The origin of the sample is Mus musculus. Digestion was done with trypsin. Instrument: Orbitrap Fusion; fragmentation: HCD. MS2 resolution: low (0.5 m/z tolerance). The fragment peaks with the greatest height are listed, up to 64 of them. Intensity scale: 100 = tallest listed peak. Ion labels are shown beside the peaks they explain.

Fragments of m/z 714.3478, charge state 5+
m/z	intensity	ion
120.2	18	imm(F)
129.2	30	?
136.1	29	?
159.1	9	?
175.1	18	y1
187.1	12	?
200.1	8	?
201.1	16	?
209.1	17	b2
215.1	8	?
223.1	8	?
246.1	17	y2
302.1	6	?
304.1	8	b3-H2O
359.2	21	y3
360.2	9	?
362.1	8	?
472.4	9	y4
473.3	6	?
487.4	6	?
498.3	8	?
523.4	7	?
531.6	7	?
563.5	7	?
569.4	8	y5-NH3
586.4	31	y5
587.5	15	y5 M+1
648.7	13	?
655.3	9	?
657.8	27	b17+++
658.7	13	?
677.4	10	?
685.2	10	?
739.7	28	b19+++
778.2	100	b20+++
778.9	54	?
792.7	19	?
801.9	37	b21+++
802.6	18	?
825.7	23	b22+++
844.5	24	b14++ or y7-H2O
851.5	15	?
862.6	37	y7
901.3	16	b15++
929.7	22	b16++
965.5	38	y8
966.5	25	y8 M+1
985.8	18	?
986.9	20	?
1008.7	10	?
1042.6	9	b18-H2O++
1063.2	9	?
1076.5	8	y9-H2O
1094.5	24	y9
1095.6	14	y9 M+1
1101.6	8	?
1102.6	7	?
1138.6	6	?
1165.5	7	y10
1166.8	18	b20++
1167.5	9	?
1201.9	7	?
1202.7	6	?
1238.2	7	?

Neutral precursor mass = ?
3566.703 Da [(m/z − 1.00728) × 5].

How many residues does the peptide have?
Length: 31 residues.

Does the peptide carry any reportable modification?
No modification to report.

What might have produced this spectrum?
HALAESFKDEQRFQLGLMDDAAECFENILAR
P(correct): 99%

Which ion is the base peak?
m/z 778.2 is b20+++: the first 20 residues (HALAESFKDEQRFQLGLMDD), charge 3+.